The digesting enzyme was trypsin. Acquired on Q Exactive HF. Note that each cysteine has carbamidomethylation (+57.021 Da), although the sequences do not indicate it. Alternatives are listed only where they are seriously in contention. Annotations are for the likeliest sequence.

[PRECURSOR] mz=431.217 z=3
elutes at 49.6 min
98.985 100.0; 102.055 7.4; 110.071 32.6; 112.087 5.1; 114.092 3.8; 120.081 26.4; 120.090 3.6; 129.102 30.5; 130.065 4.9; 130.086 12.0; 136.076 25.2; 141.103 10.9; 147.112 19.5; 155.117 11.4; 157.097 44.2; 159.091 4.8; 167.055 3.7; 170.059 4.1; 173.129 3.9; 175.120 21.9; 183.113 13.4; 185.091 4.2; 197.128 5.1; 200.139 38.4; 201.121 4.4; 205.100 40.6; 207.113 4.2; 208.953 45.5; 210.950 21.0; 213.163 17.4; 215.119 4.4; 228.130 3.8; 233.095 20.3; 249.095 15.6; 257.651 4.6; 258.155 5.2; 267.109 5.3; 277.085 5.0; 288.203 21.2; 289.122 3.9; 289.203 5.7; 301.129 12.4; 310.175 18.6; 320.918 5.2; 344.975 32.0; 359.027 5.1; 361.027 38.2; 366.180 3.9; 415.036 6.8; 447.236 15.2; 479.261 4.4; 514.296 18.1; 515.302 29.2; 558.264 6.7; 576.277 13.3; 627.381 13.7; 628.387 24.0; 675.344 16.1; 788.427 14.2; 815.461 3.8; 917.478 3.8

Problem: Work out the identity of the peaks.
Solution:
147.112 → y_1 +K
310.175 → y_2 +Y
447.236 → y_3 +H
576.277 → y_4 +E
675.344 → y_5 +V
788.427 → y_6 +L
917.478 → y_7 +E
228.130 → b_2 +NI
129.102 → y_1-H2O
130.086 → y_1-NH3
558.264 → y_4-H2O
200.139 → a_2
479.261 → internal LVEH
102.055 → imm E
110.071 → imm H
136.076 → imm Y

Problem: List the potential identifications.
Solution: NIM(ox)ELVEHYK
Confidence: near certain, 99%
Alternative assignments: -